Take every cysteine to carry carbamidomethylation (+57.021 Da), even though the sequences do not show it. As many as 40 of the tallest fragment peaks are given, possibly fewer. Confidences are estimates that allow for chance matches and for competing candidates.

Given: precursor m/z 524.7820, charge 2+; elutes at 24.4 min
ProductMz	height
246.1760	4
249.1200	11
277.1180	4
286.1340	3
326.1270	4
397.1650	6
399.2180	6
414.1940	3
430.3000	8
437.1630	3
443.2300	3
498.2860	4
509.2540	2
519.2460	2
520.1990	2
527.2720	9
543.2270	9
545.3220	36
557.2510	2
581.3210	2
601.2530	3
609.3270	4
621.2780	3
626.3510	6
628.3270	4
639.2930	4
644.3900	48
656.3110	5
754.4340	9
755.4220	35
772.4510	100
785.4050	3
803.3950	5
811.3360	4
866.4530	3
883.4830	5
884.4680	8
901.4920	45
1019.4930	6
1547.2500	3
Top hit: FEQVDALVK [99%]
Mods: none | Elemental formula: C48H77N11O15 | Error: -10.1 ppm | Share of listed intensity explained: 77% | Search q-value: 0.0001 | Protein: Phosphatidylinositol transfer protein SFH5 (PDIGIT_LOCUS13756, A0A9W4UQR0) | Position in protein: 112-120 | Protein's organism: Periconia digitata | Precursor neutral mass: 1047.549 Da
Assigned peaks:
y2 246.1760
a2 249.1200
b2 277.1180
internal-VDAL 399.2180
internal-QVDA 414.1940
y4 430.3000
y5 545.3220
b5-H2O 601.2530
y6 644.3900
y7-H2O 754.4340
y7-NH3 755.4220
y7 772.4510
b7 803.3950
y8-H2O 883.4830
b8-H2O 884.4680
y8 901.4920

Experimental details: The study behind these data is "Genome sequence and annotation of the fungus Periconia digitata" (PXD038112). The sample under study is from Periconia digitata. The sample: strain: Y3 (CNCM I-4278); material: mycelium. The proteins underwent trypsin digestion. Instrument: timsTOF Pro.